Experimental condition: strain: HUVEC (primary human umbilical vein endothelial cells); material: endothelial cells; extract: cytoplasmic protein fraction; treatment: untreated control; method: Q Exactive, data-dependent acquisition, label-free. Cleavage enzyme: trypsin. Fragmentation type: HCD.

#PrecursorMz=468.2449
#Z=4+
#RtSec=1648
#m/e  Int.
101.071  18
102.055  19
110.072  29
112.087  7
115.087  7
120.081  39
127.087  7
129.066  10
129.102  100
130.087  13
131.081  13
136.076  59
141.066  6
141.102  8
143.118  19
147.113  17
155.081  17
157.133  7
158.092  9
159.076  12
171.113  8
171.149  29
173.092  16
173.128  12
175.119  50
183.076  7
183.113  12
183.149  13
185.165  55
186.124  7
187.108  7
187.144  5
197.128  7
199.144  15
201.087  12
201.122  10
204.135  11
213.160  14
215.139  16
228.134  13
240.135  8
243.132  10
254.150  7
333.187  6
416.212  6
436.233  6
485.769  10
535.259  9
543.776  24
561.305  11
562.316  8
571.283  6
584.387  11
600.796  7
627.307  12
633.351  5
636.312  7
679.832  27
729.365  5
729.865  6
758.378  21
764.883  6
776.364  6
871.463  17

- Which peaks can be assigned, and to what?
  185.165 -> a2; 175.119 -> y1; 120.081 -> imm F; 110.072 -> imm H; 679.832 -> y12++; 543.776 -> y9++; 102.055 -> imm E; 213.160 -> b2; 627.307 -> y11-H2O++; 535.259 -> y9-NH3++; 158.092 -> y1-NH3; 112.087 -> imm R-NH3; 600.796 -> y10++; 636.312 -> y11++; 776.364 -> y6; 729.865 -> y13++ 13C; 764.883 -> y14++; 729.365 -> y13++

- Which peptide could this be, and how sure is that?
  VLEAVSANPGRFHTSER [very strong]

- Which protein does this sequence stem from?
  tRNA (guanine(26)-N(2))-dimethyltransferase (TRMT1, Q9NXH9), residues 411 to 427.